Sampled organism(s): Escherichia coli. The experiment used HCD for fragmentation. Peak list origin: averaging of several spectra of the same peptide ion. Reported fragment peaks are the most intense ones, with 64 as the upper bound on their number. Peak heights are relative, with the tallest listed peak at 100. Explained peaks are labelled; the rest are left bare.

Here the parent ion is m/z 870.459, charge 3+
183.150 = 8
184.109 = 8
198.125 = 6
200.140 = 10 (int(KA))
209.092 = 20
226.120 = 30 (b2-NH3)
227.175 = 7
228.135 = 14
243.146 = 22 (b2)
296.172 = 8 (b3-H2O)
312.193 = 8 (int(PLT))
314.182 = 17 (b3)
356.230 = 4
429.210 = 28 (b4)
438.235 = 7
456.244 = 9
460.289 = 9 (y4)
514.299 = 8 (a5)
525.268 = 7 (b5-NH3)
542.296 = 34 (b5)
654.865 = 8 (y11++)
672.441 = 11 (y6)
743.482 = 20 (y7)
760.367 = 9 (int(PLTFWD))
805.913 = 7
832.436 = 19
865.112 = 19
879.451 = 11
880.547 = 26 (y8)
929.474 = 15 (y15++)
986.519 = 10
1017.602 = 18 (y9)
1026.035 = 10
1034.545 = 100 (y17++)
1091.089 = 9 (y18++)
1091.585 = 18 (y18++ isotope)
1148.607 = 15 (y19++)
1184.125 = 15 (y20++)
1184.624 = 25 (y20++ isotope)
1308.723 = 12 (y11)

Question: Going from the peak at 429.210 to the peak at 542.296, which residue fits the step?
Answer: Observed 113.086, residue mass 113.084, matched to leucine or isoleucine (L/I).

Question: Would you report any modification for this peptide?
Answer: No reportable modification.

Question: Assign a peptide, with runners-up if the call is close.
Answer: NKADIPLTFWDYQHHALVATIR
Estimated probability: 99%

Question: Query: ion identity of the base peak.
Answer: Peak m/z 1034.545 -> y17++: the last 17 residues (PLTFWDYQHHALVATIR), charge 2+.

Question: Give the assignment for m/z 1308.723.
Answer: mz=1308.723; ion=y11; description=the last 11 residues (YQHHALVATIR), charge 1+